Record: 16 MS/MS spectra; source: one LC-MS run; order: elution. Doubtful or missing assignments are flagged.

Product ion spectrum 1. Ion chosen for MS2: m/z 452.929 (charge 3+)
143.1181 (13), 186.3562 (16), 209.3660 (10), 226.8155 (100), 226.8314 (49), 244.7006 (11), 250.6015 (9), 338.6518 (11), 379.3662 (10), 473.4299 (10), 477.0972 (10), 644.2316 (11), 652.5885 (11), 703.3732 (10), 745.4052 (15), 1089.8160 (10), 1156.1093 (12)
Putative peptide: unknown

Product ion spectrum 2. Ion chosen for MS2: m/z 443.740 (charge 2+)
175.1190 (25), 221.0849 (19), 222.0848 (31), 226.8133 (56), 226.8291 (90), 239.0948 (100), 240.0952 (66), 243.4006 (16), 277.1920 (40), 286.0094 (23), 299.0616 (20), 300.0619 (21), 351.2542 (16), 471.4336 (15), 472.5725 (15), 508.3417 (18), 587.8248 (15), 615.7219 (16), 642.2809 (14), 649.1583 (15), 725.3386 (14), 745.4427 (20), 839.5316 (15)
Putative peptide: no reliable match

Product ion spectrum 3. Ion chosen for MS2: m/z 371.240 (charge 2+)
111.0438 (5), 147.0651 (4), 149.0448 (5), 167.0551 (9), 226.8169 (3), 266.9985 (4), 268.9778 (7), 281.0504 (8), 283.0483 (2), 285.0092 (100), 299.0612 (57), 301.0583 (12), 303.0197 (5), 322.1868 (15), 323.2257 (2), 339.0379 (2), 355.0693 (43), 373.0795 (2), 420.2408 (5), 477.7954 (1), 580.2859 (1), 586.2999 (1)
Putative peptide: not identified

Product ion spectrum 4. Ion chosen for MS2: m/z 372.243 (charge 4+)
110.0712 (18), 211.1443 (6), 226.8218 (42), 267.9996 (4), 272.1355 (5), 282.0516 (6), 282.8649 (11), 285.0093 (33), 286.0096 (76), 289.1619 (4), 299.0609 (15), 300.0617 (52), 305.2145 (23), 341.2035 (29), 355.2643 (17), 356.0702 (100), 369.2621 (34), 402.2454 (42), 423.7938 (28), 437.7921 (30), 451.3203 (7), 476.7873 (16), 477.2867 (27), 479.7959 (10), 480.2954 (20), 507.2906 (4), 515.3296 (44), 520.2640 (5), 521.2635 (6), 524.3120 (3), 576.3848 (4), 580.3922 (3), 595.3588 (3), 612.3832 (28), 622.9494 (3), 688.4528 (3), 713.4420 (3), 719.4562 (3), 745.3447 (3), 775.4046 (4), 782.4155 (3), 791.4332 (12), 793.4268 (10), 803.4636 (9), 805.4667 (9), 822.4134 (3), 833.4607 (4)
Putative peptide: [TMTpro]-K[TMTpro]HPLLNR
ID confidence: 90%
Modified residues: a TMTpro tag on the N-terminus and a TMTpro tag on K1; Matched intensity: 28%; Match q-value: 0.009; Residues the ladder does not order: N6-R7
Assigned peaks:
mz,ion
110.07,immonium H
272.14,y2-NH3
289.16,y2
305.21,cleaved tag
369.26,b1(2+)
402.25,y3
437.79,b2(2+)
515.33,y4
595.36,y5-NH3
612.38,y5

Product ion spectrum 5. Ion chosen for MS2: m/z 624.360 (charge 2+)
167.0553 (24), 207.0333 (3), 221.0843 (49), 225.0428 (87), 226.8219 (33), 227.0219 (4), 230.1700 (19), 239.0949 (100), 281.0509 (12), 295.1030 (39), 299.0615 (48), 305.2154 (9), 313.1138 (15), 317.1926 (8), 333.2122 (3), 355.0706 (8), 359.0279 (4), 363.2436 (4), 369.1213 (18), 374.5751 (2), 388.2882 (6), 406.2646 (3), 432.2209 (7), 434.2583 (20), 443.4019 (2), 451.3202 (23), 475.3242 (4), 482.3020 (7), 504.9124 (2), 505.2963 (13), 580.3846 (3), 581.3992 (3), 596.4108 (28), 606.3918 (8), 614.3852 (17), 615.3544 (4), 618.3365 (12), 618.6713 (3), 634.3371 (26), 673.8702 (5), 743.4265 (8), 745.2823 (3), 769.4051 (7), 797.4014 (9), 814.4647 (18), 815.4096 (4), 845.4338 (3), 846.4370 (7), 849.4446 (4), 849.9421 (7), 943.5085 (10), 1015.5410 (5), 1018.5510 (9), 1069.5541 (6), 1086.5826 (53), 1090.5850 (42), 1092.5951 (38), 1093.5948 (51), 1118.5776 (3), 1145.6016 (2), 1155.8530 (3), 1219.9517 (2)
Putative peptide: not identified

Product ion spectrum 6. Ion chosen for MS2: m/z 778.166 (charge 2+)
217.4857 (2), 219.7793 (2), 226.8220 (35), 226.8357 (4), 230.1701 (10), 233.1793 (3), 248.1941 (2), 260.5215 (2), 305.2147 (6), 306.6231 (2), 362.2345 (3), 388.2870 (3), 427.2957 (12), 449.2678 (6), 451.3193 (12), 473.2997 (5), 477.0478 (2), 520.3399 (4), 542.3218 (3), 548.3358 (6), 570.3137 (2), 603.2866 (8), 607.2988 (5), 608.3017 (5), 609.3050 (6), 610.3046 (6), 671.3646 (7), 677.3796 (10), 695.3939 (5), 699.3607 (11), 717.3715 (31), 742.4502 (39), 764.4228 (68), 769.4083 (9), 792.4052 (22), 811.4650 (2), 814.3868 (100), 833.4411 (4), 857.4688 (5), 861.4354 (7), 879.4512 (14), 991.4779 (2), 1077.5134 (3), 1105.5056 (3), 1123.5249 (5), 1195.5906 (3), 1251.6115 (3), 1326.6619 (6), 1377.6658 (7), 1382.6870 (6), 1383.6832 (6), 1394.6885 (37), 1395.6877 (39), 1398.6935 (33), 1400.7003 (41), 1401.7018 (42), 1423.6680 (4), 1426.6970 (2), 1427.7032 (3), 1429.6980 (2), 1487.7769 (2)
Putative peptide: unidentified

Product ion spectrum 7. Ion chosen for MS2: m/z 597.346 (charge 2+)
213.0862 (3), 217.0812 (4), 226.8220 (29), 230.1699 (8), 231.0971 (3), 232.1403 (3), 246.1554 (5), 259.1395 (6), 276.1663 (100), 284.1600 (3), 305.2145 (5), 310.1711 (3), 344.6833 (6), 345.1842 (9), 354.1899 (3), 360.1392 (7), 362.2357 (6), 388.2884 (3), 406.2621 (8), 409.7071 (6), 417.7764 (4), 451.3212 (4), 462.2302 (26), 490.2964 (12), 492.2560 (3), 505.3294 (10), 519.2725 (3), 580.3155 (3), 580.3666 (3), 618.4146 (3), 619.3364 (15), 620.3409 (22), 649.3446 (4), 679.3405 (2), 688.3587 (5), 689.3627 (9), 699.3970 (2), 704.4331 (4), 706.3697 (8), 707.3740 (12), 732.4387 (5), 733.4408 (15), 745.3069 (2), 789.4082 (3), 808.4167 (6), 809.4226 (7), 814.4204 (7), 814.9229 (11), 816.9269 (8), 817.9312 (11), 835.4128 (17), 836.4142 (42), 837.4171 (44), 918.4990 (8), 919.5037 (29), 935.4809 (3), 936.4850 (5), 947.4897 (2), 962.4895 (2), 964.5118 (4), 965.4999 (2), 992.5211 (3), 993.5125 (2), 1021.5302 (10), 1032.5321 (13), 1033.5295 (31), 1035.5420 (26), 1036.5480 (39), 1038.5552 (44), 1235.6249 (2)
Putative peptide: no confident match

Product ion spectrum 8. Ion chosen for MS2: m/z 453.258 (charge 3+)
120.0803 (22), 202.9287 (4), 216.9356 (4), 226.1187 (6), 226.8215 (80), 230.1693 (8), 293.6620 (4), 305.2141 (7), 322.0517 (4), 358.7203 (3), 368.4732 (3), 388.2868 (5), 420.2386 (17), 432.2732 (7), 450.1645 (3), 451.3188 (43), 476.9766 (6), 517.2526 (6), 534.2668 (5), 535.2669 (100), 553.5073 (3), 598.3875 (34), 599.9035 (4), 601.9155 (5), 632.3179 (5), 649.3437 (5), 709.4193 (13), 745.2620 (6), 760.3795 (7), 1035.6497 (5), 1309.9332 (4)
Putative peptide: unassigned

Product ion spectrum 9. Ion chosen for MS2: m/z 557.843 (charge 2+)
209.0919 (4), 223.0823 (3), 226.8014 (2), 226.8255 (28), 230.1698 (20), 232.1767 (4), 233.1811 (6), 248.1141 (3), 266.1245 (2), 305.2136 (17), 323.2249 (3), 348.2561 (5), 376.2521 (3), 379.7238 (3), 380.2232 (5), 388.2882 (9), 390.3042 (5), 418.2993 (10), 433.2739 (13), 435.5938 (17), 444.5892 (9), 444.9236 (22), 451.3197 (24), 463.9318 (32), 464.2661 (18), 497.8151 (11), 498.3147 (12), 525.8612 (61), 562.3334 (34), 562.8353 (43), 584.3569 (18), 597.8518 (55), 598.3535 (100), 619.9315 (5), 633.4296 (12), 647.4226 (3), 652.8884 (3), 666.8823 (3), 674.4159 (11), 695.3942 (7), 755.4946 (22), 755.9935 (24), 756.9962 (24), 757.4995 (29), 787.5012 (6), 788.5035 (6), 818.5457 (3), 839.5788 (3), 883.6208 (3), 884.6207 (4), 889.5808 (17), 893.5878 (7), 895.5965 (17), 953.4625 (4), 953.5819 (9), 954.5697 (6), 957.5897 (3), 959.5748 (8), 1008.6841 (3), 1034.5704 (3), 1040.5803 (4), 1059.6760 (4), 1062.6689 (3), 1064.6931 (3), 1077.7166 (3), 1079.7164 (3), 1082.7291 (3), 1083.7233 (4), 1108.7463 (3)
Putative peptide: no confident match

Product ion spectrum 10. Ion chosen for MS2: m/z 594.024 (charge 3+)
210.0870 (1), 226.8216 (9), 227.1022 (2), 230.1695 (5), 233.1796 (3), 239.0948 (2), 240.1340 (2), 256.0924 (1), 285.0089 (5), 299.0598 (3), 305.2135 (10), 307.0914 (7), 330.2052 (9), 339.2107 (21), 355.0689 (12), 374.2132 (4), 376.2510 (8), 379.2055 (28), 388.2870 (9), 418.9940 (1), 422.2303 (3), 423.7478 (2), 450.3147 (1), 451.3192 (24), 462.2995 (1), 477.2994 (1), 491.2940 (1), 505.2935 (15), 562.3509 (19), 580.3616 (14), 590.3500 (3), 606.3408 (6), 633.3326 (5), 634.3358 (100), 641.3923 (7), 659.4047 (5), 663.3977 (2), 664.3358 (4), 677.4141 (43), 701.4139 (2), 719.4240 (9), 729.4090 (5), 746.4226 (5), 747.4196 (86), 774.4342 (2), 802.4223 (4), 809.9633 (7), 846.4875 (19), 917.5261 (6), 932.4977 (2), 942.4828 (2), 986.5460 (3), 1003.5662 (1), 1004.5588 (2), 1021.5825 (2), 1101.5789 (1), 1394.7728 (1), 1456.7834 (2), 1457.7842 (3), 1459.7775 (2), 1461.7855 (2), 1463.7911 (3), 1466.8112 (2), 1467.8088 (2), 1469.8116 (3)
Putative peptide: [TMTpro]-EAEIVAQAGRK[TMTpro]
ID confidence: 85%
Modified residues: a TMTpro tag on the N-terminus and a TMTpro tag on K11; Matched intensity: 49%; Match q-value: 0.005; Residues the ladder does not order: E1-A2, Q7-R10
Assigned peaks:
mz,ion
305.21,cleaved tag
451.32,y1
477.30,a2
505.29,b2
606.34,a3
634.34,b3
719.42,a4
729.41,b4-H2O
747.42,b4
846.49,b5
917.53,b6

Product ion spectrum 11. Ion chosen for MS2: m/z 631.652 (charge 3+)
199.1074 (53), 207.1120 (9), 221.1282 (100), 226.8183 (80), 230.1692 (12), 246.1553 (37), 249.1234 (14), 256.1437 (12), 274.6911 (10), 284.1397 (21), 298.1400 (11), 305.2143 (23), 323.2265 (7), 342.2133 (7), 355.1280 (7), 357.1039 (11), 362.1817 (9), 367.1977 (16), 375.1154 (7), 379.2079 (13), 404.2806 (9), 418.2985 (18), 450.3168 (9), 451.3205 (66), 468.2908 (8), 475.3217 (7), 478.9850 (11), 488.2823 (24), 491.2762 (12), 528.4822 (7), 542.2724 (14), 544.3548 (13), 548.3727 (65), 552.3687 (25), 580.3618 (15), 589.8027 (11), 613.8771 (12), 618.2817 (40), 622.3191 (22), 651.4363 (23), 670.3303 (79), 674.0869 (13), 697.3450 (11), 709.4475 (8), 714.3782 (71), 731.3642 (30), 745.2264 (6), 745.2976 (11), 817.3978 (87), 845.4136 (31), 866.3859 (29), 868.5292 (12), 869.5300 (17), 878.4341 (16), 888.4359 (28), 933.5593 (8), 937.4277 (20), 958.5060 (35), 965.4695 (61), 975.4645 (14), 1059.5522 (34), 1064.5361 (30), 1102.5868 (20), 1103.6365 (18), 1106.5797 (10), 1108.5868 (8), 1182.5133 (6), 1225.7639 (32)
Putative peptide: [TMTpro]-DAMEDAMGGYPK[TMTpro]
ID confidence: 70%
Assigned peaks:
mz,ion
274.69,y2(2+)
305.21,cleaved tag
451.32,y1
491.28,b2
548.37,y2
622.32,b3
866.39,b5
937.43,b6
1182.51,b9

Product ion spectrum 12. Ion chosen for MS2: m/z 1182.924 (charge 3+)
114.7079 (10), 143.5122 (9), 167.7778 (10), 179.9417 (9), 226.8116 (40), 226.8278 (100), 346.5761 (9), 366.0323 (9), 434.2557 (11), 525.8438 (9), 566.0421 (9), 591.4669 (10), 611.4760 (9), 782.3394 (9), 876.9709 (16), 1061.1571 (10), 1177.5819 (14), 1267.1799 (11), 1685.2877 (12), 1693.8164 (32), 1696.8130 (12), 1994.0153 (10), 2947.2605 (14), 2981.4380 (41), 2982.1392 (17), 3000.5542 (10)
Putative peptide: unassigned

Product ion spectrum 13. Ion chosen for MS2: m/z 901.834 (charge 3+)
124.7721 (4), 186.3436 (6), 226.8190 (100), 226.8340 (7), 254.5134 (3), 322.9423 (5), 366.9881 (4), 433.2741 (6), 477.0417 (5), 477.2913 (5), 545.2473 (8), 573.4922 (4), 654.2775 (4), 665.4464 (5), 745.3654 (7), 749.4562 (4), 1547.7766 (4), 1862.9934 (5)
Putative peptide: unassigned

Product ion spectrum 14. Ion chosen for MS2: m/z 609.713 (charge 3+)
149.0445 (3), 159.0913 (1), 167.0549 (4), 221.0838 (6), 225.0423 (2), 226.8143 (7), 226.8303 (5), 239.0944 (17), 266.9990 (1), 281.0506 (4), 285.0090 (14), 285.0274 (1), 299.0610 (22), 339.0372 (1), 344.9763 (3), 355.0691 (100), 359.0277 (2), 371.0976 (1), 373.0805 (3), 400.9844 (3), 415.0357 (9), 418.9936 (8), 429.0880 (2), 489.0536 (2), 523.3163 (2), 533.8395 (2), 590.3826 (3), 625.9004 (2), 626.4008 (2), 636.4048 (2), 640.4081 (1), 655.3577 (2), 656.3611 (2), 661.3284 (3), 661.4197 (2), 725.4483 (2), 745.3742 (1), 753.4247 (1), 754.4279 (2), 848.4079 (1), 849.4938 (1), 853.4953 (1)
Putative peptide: [TMTpro]-SK[TMTpro]LELAAQVLF
ID confidence: 75%
Assigned peaks:
mz,ion
533.84,b4(2+)
590.38,b5(2+)
625.90,b6(2+)
626.40,b6(2+) iso1
661.42,b7(2+)
725.45,b8(2+)

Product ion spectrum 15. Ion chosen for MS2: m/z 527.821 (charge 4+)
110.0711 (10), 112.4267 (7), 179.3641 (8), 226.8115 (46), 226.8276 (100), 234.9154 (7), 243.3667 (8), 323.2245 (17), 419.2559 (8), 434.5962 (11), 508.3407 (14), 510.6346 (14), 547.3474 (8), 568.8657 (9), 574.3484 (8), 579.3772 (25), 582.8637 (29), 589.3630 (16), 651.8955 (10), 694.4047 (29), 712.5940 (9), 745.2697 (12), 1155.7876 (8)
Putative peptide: unidentified

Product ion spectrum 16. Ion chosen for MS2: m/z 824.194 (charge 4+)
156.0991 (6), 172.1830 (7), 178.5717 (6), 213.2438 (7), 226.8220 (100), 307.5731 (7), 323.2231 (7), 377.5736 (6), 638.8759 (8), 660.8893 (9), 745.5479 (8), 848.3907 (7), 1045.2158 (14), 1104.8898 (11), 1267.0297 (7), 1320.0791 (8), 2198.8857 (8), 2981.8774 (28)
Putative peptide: not identified

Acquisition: Sample: Bdellovibrio bacteriovorus HD100. Sample details: strain: HD100 and K-12 MG1655; material: cell pellet; genotype: wild type; medium: Ca/HEPES buffer. Enzymatic digestion was performed using trypsin. Tandem mass spectra were obtained on Orbitrap Fusion Lumos.